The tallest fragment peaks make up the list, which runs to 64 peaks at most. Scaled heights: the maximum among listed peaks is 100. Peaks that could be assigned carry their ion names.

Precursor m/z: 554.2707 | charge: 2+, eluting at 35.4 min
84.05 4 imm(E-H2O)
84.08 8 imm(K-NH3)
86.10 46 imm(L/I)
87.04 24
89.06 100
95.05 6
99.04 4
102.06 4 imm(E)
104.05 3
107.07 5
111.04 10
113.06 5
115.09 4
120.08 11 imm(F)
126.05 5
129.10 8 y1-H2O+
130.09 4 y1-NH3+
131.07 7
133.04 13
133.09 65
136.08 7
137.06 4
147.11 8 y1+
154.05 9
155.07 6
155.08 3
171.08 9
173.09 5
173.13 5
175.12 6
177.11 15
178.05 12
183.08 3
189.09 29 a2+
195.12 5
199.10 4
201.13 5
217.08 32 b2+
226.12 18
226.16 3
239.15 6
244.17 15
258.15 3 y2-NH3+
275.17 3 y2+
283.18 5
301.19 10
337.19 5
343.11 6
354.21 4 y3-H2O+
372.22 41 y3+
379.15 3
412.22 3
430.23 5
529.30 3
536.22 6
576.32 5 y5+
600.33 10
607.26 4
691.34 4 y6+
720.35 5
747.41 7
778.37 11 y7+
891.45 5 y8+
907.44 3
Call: SELSDGFPQK
Est. probability: 0.99
Modified residues: none; Formula: C48H74N12O18; Monoisotopic mass: 1106.5244 Da; Intensity explained: 33%; Cleavages seen: 7 of 9; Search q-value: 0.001; Taxon: Saccharomyces cerevisiae

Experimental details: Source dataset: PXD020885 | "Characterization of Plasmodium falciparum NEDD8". The sample derives from Saccharomyces cerevisiae. Sample conditions: strain: BY4741; material: anti-HA immunoprecipitate of cell lysate; genotype: rub1 deletion expressing HA-tagged yeast Rub1; treatment: anti-HA immunoprecipitation; medium: YPD; extract: in-gel tryptic digest. The peptides result from digestion with trypsin. The peptide ions were fragmented by HCD; the mass spectrometer was Q Exactive HF.